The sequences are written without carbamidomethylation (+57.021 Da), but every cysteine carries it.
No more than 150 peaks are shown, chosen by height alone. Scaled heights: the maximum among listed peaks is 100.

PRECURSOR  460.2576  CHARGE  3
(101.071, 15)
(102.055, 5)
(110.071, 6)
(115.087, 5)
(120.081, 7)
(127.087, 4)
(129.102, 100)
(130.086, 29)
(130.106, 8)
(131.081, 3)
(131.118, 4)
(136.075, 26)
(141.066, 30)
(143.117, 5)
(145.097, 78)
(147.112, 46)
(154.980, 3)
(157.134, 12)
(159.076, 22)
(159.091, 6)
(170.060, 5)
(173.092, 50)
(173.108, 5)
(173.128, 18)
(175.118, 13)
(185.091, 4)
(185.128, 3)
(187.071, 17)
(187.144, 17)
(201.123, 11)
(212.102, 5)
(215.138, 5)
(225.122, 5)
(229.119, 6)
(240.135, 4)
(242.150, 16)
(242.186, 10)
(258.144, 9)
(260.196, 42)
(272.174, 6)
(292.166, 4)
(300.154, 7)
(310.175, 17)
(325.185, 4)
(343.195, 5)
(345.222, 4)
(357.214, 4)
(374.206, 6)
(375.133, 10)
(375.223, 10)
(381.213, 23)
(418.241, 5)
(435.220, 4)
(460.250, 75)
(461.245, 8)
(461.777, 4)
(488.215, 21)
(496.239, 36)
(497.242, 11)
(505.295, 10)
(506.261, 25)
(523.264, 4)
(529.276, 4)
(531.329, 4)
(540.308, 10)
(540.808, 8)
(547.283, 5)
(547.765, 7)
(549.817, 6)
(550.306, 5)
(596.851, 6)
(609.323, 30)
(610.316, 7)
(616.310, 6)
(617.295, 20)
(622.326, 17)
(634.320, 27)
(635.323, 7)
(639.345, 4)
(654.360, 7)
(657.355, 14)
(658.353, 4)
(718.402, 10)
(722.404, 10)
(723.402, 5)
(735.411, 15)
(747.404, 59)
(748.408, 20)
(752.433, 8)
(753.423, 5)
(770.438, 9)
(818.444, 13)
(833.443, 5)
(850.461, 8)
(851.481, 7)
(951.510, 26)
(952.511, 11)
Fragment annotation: {"147.112": "y1", "310.175": "y2", "381.213": "y3", "496.239": "y4", "609.323": "y5", "722.404": "y6", "850.461": "y7", "951.510": "y8", "540.308": "y9++", "596.851": "y10++", "654.360": "y11++", "187.071": "b2", "300.154": "b3", "657.355": "b6", "770.438": "b7", "129.102": "y1-H2O", "130.086": "y1-NH3", "292.166": "y2-H2O", "833.443": "y7-NH3", "639.345": "b6-H2O", "752.433": "b7-H2O", "159.076": "a2", "325.185": "int(TQI-H2O)", "343.195": "int(TQI)", "357.214": "int(DLK)", "101.071": "Imm-Q", "136.075": "Imm-Y", "130.106": "y1-H2O iso1", "497.242": "y4 iso1", "540.808": "y9++ iso1", "658.353": "b6 iso1", "723.402": "y6 iso1", "952.511": "y8 iso1"}
Suggested sequence: ADLKTQIIDAYK
Confidence in the match: very strong
Elemental formula: C62H103N15O20
Matched intensity: 39%
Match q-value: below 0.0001
Protein: NAD(P)H-flavin oxidoreductase (BATR1942_01490, A0ABM5LTT6)
Organism: Bacillus atrophaeus
Precursor neutral mass: 1377.751 Da

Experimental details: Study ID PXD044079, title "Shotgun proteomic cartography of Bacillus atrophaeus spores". The sample was sourced from Bacillus atrophaeus ATCC 9372. Experimental condition: strain: ATCC 9372; material: spores; extract: SDS-PAGE single band, trypsin digest. Digestion protease: trypsin. Data were collected on Q Exactive HF.